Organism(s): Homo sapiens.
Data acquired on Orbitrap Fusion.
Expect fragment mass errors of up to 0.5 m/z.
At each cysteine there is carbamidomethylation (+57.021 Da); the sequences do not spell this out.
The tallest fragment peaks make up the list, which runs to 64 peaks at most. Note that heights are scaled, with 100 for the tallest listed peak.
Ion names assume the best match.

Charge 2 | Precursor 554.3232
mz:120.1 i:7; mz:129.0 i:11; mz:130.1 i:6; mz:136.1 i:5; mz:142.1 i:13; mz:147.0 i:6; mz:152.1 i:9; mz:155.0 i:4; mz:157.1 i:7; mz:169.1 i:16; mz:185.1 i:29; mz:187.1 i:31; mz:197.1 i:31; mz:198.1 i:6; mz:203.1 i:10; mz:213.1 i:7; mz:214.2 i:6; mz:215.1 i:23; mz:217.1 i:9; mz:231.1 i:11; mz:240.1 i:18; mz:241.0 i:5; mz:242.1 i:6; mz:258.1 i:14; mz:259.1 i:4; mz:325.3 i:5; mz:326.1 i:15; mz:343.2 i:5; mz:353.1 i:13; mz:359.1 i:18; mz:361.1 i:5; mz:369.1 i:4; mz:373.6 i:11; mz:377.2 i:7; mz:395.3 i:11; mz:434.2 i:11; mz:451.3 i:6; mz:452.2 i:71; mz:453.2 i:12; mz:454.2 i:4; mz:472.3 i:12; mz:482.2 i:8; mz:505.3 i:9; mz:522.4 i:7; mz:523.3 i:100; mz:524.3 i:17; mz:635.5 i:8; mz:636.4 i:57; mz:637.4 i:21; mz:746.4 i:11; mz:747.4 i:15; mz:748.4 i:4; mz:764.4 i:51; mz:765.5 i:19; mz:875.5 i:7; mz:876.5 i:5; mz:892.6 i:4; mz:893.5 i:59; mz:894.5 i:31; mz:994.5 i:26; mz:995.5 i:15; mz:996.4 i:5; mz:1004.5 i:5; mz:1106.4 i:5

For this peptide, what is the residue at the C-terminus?
Residue: arginine (R).

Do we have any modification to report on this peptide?
Yes, as follows: a heavy SILAC label on R10.

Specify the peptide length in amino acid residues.
10 residues.

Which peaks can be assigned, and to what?
185.1: y1 +R(+10)
395.3: y3 +PL
452.2: y4 +G
523.3: y5 +A
636.4: y6 +L
764.4: y7 +Q
893.5: y8 +E
994.5: y9 +T
215.1: b2 +LT
472.3: b4 +EQ
377.2: y3-18
434.2: y4-18
505.3: y5-18
746.4: y7-18
747.4: y7-17
875.5: y8-18
197.1: b2-18
326.1: b3-18
187.1: a2
453.2: y4+i
524.3: y5+i
637.4: y6+i
748.4: y7-17+i
765.5: y7+i
894.5: y8+i
995.5: y9+i

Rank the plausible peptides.
LTEQLAGPLR(+10) 0.99

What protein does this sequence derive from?
Exosome RNA helicase MTR4 (MTREX, P42285), residues 924 to 933.

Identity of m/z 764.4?
The ion observed at m/z 764.4 is y7. It represents the last 7 residues (QLAGPLR), charge 1+.